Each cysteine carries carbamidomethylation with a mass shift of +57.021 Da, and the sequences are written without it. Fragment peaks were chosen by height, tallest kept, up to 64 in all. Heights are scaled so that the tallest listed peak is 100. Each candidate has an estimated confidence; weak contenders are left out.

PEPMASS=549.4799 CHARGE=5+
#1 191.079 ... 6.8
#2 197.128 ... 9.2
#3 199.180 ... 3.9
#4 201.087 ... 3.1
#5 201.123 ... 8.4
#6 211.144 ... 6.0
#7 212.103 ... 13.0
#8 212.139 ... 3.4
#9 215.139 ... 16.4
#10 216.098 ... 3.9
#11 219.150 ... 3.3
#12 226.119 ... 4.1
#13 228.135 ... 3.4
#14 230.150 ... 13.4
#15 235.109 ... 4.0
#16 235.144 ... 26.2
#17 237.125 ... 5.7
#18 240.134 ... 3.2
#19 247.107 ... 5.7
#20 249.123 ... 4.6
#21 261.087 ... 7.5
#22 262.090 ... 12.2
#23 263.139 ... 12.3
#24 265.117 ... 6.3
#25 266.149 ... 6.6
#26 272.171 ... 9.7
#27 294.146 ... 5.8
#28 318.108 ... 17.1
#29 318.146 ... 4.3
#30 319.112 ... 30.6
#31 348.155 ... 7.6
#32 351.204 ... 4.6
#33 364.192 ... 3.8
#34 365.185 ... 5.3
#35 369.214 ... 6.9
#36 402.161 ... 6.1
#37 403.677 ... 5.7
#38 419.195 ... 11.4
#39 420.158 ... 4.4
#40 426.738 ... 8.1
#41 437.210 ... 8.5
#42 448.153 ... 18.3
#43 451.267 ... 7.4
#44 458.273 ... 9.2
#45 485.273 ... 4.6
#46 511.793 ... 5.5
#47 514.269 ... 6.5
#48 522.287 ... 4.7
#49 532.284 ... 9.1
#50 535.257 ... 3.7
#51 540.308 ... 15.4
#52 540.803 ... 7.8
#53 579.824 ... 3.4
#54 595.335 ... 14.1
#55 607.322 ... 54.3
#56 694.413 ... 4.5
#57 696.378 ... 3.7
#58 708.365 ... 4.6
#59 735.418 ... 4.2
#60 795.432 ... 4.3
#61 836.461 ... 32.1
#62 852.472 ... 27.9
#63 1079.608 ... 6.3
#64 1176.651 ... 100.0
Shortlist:
1. LTMDDFTGVTASLTNPGGIGTVHSVPR, 90%
Mods: none
Formula: C118H191N33O40S
Matched intensity: 37%
Bonds covered: 10 of 26
Protein: Multifunctional 2-oxoglutarate metabolism enzyme (kgd, A0ABY3YYC2)
Location: 305-331
Taxon: Streptomyces rimosus
Precursor neutral mass: 2742.363 Da
Annotated peaks:
  197.128 b2-H2O
  212.103 PGG internal
  215.139 b2
  228.135 GGI internal
  272.171 y2
  426.738 y8++
  458.273 y4
  511.793 y10++
  540.308 y11++
  579.824 y12-H2O++
  595.335 y5
  694.413 y6
  696.378 y14++
  852.472 y8
  1079.608 y11
  1176.651 y12

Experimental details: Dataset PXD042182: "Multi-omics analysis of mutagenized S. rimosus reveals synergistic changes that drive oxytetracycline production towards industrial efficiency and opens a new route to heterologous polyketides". The sample originates from Streptomyces rimosus subsp. rimosus. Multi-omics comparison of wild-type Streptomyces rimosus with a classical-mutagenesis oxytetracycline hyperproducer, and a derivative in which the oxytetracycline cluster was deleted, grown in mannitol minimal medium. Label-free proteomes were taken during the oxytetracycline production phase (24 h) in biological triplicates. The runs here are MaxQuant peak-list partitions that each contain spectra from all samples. Recorded for this sample: material: cells. Digestion enzyme: trypsin. Acquisition instrument: Q Exactive HF. The peak lists were processed by MaxQuant, which moves fragments of known charge to their 1+ m/z.